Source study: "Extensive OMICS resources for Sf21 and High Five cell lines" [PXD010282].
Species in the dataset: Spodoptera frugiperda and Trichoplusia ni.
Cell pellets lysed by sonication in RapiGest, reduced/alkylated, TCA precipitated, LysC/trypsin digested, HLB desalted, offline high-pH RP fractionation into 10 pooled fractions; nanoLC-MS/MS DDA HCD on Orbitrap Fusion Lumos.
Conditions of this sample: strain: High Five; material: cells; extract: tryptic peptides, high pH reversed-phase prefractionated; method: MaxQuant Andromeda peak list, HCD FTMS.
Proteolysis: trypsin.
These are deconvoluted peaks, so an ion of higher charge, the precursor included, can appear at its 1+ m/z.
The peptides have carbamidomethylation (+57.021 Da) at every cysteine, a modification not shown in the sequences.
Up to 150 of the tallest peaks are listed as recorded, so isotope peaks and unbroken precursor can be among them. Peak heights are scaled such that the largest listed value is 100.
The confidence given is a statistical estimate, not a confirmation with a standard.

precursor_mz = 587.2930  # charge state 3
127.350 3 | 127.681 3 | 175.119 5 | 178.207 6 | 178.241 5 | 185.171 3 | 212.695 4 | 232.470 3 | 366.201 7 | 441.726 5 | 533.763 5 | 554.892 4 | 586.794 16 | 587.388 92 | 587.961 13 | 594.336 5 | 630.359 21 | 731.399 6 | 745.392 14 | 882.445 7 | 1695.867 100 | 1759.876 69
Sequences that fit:
#1 (+42.01)-AVRPQHM(+15.99)HDGGIVER: probable
PTMs: acetylation on the N-terminus and oxidation on M7 | Chemical formula: C73H118N26O23S | Theoretical neutral mass: 1758.8584 Da | Matched intensity: 35% | Bond coverage: 6 of 14 | Organism: Trichoplusia ni | Measured neutral mass: 1758.857 Da | Residues whose order the peaks leave open: A1-Q5, G10-E14
Fragment assignments: 175.119 (y1); 366.201 (b6^2+); 441.726 (y8^2+); 594.336 (b5); 630.359 (y6); 731.399 (b6); 745.392 (y7); 882.445 (y8); 1759.876 (prec)